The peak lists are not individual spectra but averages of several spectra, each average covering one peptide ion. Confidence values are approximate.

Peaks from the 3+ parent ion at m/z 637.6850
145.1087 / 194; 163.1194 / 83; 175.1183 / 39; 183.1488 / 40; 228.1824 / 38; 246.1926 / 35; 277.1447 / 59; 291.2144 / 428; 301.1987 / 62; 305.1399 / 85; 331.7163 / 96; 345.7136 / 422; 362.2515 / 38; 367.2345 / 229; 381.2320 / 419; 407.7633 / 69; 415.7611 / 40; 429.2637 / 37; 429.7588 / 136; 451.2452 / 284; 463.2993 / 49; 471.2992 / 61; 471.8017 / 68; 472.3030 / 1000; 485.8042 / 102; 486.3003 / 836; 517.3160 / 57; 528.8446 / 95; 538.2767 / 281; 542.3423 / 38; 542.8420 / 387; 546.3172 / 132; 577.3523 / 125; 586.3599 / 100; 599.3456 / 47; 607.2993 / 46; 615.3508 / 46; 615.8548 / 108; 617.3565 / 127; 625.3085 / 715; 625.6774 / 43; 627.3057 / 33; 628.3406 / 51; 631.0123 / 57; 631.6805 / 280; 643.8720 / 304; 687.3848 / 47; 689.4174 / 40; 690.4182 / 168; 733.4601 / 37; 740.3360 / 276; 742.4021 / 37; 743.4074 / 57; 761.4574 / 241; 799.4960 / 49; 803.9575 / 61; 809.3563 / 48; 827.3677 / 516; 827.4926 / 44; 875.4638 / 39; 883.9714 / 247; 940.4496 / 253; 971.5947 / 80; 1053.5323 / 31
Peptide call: [iTRAQ4plex]-C[Carbamidomethyl]LK[iTRAQ4plex]APILSDSSC[Carbamidomethyl]K[iTRAQ4plex]
Estimated confidence: confident
Mods: an iTRAQ 4-plex tag on the N-terminus, carbamidomethylation on C1, an iTRAQ 4-plex tag on K3, carbamidomethylation on C12 and an iTRAQ 4-plex tag on K13 | Calculated monoisotopic mass: 1910.0331 Da | Share of listed intensity explained: 67% | Cleavages seen: 11 of 12 | Order not shown by the fragments: L2-K3
Fragment assignments:
145.1087 / 194 whole tag; 163.1194 / 83 ?; 175.1183 / 39 ?; 183.1488 / 40 ?; 228.1824 / 38 ?; 246.1926 / 35 ?; 277.1447 / 59 a1; 291.2144 / 428 y1; 301.1987 / 62 ?; 305.1399 / 85 b1; 331.7163 / 96 ?; 345.7136 / 422 b3++; 362.2515 / 38 ?; 367.2345 / 229 ?; 381.2320 / 419 b4++; 407.7633 / 69 ?; 415.7611 / 40 ?; 429.2637 / 37 ?; 429.7588 / 136 b5++; 451.2452 / 284 y2; 463.2993 / 49 ?; 471.2992 / 61 ?; 471.8017 / 68 ?; 472.3030 / 1000 ?; 485.8042 / 102 ?; 486.3003 / 836 b6++; 517.3160 / 57 ?; 528.8446 / 95 ?; 538.2767 / 281 y3; 542.3423 / 38 ?; 542.8420 / 387 b7++; 546.3172 / 132 ?; 577.3523 / 125 b8-H2O++; 586.3599 / 100 b8++; 599.3456 / 47 ?; 607.2993 / 46 y4-H2O; 615.3508 / 46 ?; 615.8548 / 108 ?; 617.3565 / 127 ?; 625.3085 / 715 y4; 625.6774 / 43 ?; 627.3057 / 33 ?; 628.3406 / 51 ?; 631.0123 / 57 ?; 631.6805 / 280 prec-H2O+++; 643.8720 / 304 b9++; 687.3848 / 47 b10++; 689.4174 / 40 ?; 690.4182 / 168 b3; 733.4601 / 37 a4; 740.3360 / 276 y5; 742.4021 / 37 ?; 743.4074 / 57 ?; 761.4574 / 241 b4; 799.4960 / 49 ?; 803.9575 / 61 y12++; 809.3563 / 48 y6-H2O; 827.3677 / 516 y6; 827.4926 / 44 ?; 875.4638 / 39 ?; 883.9714 / 247 ?; 940.4496 / 253 y7; 971.5947 / 80 b6; 1053.5323 / 31 y8

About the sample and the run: The analysed material came from Plasmodium falciparum. The method of fragmentation was HCD.